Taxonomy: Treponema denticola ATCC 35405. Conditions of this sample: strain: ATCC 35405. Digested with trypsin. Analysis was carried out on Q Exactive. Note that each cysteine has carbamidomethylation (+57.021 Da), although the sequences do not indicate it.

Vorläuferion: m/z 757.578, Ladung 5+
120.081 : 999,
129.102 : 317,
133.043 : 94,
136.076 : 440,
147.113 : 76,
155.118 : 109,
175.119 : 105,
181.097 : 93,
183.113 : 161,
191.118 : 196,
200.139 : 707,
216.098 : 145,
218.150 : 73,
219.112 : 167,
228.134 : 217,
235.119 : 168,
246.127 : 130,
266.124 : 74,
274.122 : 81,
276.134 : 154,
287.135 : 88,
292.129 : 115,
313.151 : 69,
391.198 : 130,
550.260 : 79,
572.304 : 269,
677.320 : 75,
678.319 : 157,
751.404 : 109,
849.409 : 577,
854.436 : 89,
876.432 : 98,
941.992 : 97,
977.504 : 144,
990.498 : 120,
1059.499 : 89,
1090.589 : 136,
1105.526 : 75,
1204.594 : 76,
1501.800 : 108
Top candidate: FAGLCLESQAFPDSLHQPHFPNTVIKPGEVYER (0.90)
PTMs: only the fixed ones
Molecular formula: C172H255N45O50S
Neutral mass: 3782.854 Da
Stretches of unproven order: F1-A2, L4-Q17, P18-F20, P21-V24, P27-E32
Ion assignments:
- 120.081: imm. F
- 133.043: imm. C(cam)
- 136.076: imm. Y
- 175.119: y1
- 191.118: a2
- 216.098: internal SQ
- 219.112: b2
- 235.119: internal PH
- 246.127: internal LC-CO
- 266.124: internal HQ
- 274.122: internal LC
- 276.134: b3
- 287.135: y2-NH3
- 313.151: internal PNT
- 550.260: internal PDSLH
- 677.320: y5-H2O
- 678.319: internal PDSLHQ
- 751.404: y13²⁺
- 849.409: y7
- 941.992: y16²⁺
- 977.504: y8
- 1059.499: b10-H2O
- 1090.589: y9
- 1501.800: y13
Probably co-isolated: NLYQSEAFLVDFRDPEQAK (3+, m/z 757.37): y1 147.113, y2 218.150, b2 228.134, b3 391.198, y5 572.304, y8 990.498, y9 1105.526, y10 1204.594